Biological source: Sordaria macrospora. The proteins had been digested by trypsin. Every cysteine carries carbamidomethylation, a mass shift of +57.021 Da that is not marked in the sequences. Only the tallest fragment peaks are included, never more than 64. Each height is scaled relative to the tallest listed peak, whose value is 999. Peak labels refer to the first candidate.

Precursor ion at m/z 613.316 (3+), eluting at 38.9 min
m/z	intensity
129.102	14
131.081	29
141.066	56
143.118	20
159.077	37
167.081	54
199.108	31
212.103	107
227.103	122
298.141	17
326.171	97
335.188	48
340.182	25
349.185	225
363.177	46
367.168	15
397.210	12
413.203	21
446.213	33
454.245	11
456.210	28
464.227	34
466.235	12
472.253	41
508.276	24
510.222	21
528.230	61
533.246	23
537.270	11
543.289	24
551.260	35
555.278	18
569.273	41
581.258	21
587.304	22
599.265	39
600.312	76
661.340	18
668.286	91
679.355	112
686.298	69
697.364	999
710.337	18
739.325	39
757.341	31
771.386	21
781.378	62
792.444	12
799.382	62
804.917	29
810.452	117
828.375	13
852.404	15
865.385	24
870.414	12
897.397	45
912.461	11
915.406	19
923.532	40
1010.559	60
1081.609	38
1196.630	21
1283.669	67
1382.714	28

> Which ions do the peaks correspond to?
y1-H2O = 129.10; a2 = 131.08; b2-H2O = 141.07; b2 = 159.08; PE-CO internal = 199.11; b3-H2O = 212.10; PE internal = 227.10; APE internal = 298.14; PEV internal = 326.17; y7-H2O²⁺ = 340.18; y7²⁺ = 349.19; PGAH internal = 363.18; y8-NH3²⁺ = 397.21; PEVS internal = 413.20; y4-H2O = 454.25; b5 = 456.21; PGAHT internal = 464.23; y4 = 472.25; PEVSD internal = 528.23; b6-H2O = 537.27; y5 = 543.29; PGAHTS internal = 551.26; b6 = 555.28; PEVSDA internal = 599.27; y6 = 600.31; y7-H2O = 679.36; y7 = 697.36; b8-H2O = 739.33; b8 = 757.34; y8-H2O = 792.44; y16²⁺ = 804.92; y8 = 810.45; b9 = 828.38; b10-H2O = 897.40; b10 = 915.41; y9 = 923.53; y10 = 1010.56; y11 = 1081.61; y12 = 1196.63; y13 = 1283.67

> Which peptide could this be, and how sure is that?
ASAPEVSDASLLPGAHTSK (confidence 99%)

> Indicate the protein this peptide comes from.
Ribosome biogenesis protein YTM1 (YTM1, A0A8S9A3C4), residues 251 to 269.

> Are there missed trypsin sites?
No site was missed.

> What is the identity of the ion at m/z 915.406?
That's b10 at m/z 915.406, in other words the first 10 residues (ASAPEVSDAS), charge 1+.